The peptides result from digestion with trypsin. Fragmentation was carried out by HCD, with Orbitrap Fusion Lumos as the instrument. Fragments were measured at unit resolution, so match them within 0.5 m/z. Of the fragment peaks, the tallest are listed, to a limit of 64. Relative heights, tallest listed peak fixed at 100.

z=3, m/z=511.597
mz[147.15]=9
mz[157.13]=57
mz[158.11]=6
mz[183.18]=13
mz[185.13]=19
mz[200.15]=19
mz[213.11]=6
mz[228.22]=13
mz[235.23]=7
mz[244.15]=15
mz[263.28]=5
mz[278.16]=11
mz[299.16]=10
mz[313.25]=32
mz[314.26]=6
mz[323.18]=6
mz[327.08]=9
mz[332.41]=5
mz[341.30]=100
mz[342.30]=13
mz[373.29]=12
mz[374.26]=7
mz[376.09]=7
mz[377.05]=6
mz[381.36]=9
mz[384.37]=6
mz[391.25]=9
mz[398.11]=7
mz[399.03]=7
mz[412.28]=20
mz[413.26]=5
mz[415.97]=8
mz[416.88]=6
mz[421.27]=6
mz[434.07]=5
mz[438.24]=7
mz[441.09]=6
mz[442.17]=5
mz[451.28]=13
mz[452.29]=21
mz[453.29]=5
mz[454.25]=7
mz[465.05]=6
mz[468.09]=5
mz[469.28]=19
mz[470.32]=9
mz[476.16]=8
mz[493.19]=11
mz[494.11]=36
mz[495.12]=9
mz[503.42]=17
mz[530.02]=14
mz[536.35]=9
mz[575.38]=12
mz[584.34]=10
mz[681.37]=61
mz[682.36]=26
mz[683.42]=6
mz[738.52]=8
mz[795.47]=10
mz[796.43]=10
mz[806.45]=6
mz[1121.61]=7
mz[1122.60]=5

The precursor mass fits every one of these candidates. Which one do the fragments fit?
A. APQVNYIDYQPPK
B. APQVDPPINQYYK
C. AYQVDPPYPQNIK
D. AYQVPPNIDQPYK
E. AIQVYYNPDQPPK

AIQVYYNPDQPPK, candidate E.

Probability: 0.99
What each peak is:
- 147.15: y1
- 157.13: a2
- 185.13: b2
- 235.23: y4 2+
- 244.15: y2
- 313.25: b3
- 323.18: y3-H2O
- 341.30: y3 or y6 2+
- 412.28: b4
- 413.26: b4 isotope
- 451.28: y4-H2O
- 452.29: y4-NH3
- 453.29: y4-NH3 isotope
- 469.28: y4
- 575.38: b5
- 584.34: y5
- 681.37: y6
- 682.36: y6 isotope
- 738.52: b6
- 795.47: y7
- 1121.61: y9
- 1122.60: y9 isotope